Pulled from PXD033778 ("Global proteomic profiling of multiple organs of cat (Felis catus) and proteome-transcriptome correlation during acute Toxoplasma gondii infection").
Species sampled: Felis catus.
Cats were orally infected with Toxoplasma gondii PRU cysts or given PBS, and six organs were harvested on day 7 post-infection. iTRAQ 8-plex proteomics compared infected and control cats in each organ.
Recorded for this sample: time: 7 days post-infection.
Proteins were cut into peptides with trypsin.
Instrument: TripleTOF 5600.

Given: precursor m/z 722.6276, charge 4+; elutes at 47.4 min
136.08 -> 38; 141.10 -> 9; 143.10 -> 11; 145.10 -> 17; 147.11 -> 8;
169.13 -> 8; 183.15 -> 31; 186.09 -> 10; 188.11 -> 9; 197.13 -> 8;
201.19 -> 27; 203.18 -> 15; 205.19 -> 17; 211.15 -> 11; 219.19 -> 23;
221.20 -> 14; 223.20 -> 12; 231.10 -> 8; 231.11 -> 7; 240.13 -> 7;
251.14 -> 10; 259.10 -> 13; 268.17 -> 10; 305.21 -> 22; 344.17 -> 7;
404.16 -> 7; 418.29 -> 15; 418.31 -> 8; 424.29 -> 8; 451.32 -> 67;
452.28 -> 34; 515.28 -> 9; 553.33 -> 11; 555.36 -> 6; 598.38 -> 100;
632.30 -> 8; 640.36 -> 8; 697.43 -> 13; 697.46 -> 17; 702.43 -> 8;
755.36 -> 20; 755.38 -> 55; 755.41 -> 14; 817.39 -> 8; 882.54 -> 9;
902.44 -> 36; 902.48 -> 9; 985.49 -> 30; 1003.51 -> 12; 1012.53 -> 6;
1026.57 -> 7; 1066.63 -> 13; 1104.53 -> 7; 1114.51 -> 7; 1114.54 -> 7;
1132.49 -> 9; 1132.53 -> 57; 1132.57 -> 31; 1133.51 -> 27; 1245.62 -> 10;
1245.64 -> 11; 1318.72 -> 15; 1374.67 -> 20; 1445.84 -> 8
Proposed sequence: [iTRAQ8plex]-FTSDFTEIEPIGSGGYGQVFK[iTRAQ8plex] (99%)
Modified residues: an iTRAQ 8-plex tag on the N-terminus and an iTRAQ 8-plex tag on K21 | Calculated mass: 2886.4901 Da | Intensity explained: 50% | Protein: Eukaryotic translation initiation factor 2 alpha kinase 2 (EIF2AK2, A0ABI7XKS8) | Species: Felis catus | Observed mass: 2886.481 Da
Annotation: y2 = 598.38; y1 = 451.32; b7 = 1132.53; b4 = 755.38; Y immonium = 136.08; b5 = 902.44; b1 = 452.28; b6-18 = 985.49; tag ion = 305.21; b9 = 1374.67; y3 = 697.46; b6 = 1003.51; b2 = 553.33; b8 = 1245.64; y5 = 882.54; int. TE = 231.10; b3 = 640.36; a1 = 424.29; b7-18 = 1114.54